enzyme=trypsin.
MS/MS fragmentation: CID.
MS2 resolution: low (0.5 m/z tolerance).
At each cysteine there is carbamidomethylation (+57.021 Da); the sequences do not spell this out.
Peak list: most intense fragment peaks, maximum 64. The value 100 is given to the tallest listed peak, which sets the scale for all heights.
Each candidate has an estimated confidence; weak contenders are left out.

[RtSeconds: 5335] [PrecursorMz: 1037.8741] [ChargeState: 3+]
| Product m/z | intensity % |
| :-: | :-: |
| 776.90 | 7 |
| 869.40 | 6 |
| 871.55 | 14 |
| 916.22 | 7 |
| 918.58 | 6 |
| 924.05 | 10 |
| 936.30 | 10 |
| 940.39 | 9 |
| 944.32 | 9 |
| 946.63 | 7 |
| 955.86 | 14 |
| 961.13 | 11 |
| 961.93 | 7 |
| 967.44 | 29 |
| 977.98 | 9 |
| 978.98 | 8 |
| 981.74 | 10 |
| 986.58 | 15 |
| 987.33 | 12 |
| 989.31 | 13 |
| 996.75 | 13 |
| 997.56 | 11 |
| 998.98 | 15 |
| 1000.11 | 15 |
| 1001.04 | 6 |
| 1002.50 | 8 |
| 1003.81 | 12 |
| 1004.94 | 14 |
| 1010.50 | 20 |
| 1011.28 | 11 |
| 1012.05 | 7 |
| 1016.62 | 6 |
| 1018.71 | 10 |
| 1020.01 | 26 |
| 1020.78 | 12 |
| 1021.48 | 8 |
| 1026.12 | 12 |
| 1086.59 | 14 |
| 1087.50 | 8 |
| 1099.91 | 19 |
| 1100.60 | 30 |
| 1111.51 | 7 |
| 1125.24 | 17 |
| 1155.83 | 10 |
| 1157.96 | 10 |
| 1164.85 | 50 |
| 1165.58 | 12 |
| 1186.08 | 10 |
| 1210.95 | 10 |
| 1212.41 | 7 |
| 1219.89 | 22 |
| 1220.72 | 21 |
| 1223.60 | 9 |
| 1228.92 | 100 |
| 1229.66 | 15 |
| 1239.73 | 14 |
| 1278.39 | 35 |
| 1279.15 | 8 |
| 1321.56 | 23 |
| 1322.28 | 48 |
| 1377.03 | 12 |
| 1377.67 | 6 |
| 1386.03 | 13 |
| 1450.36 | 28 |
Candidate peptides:
1. IVEQSVQENLTEYLELHPDVLDSILSK, probability 99%
Modifications: none; Formula: C138H223N33O48; Theoretical neutral mass: 3110.6023 Da; Precursor mass error: -0.6 ppm; Measured neutral mass: 3110.600 Da; Residues the ladder does not order: I1-V2, E8-L10, T11-E12, Y13-H17, P18-K27
Fragment ions: {"y_20(3+)": 776.90, "y_15(2+)": 871.55, "y_16(2+) or b_16-18(2+)": 936.30, "y_25(3+)": 967.44, "y_17(2+)": 986.58, "b_9-17": 1010.50, "y_10": 1086.59, "y_10 13C": 1087.50, "y_20(2+)": 1164.85, "y_11 or b_11-18": 1223.60, "y_21(2+)": 1228.92, "y_22(2+)": 1278.39, "y_23(2+)": 1321.56, "y_24(2+)": 1386.03, "y_25(2+)": 1450.36}